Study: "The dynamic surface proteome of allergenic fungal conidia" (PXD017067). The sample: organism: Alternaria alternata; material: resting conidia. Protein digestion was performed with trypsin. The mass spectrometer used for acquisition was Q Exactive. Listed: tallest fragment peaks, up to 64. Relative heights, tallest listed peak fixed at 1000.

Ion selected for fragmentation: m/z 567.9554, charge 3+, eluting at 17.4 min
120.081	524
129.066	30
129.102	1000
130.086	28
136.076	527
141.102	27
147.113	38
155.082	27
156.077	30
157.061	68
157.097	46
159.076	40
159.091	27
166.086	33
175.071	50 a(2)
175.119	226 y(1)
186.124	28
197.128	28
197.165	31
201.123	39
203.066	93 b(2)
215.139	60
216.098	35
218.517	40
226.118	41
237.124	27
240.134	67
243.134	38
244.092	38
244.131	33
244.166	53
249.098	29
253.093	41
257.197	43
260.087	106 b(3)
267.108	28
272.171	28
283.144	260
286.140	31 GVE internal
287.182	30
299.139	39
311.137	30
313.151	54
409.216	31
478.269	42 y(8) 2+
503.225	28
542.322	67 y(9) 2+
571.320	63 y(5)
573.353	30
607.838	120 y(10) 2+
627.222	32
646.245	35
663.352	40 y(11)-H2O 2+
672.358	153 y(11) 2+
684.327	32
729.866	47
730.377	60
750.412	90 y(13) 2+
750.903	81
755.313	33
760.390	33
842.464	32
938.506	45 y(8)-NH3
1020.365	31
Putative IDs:
#1 SDGVEMKVERPVAER 99%
Modifications: none
Precursor mass error: -4.2 ppm
Bond coverage: 8 of 14
Residues whose order the peaks leave open: S1-D2, V8-R10, P11-E14